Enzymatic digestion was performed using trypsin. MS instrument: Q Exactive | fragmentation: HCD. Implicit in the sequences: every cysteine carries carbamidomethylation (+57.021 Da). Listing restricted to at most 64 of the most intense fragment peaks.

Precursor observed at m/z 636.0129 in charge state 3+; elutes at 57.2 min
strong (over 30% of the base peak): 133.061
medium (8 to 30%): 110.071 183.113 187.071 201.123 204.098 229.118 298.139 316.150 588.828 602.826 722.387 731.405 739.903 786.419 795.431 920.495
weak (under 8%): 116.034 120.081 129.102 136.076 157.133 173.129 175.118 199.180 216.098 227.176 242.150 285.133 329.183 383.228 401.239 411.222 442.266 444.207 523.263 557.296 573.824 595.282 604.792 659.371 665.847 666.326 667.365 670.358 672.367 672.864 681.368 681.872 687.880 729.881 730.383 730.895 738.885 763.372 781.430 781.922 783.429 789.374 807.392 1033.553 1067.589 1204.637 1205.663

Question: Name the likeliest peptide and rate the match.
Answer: LDSLQLLHFHLGSQLAN
ID confidence: very high, 99%

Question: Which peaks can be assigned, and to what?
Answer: 110.071 [immonium H], 116.034 [y1-NH3], 120.081 [immonium F], 133.061 [y1], 187.071 [y2-NH3], 199.180 [int(LL-CO)], 201.123 [a2], 204.098 [y2], 216.098 [int(SQ)], 227.176 [int(LL)], 229.118 [b2], 242.150 [int(LQ)], 285.133 [int(HF)], 298.139 [b3-H2O], 316.150 [b3], 329.183 [int(SLQ)], 411.222 [b4-H2O], 442.266 [int(SLQL)], 444.207 [int(DSLQ)], 557.296 [b5], 602.826 [b10²⁺], 659.371 [b11²⁺], 687.880 [b12²⁺], 722.387 [b13-H2O²⁺], 786.419 [b14-H2O²⁺], 795.431 [b14²⁺], 1067.589 [b9], 1204.637 [b10]

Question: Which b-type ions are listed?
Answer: b2, b3, b5, b9, b10, b11, b12 and b14.